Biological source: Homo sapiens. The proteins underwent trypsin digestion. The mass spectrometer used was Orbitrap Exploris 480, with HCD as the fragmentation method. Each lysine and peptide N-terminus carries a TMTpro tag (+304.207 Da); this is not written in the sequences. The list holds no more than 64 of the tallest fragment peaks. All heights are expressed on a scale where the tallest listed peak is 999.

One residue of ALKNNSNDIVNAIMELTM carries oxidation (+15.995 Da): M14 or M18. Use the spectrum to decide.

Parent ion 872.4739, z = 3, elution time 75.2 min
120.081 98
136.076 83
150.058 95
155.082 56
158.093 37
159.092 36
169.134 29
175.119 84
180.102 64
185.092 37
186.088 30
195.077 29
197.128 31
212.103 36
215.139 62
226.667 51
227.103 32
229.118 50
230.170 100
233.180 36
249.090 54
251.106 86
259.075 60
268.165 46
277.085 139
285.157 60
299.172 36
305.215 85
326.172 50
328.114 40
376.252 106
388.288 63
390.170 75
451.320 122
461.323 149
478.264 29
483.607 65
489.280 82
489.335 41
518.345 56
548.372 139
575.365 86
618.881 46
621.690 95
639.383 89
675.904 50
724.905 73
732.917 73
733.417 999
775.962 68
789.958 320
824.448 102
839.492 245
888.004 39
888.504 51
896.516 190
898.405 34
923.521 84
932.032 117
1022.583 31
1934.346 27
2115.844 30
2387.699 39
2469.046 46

Compatible with y1+ at 150.058 and y2+ at 251.106: M14. Not compatible: M18. It is on M14, making the peptide ALKNNSNDIVNAIM[Oxidation]ELTM.

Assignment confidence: almost certain, 98%
Annotation:
150.058	y1+
251.106	y2+
376.252	b1+
489.335	b2+
461.323	b3++
518.345	b4++
575.365	b5++
618.881	b6++
675.904	b7++
733.417	b8++
789.958	b9++
839.492	b10++
896.516	b11++
932.032	b12++
724.905	b8-NH3++
888.004	b11-NH3++
923.521	b12-NH3++
158.093	internal-NA-CO
186.088	internal-NA
197.128	internal-LT-H2O
215.139	internal-LT
229.118	internal-DI
249.090	internal-M[Oxidation]E-CO
259.075	internal-M[Oxidation]E-H2O
277.085	internal-M[Oxidation]E
285.157	internal-VNA
299.172	internal-NAI
390.170	internal-IM[Oxidation]E
305.215	whole tag
888.504	b11-NH3++ 13C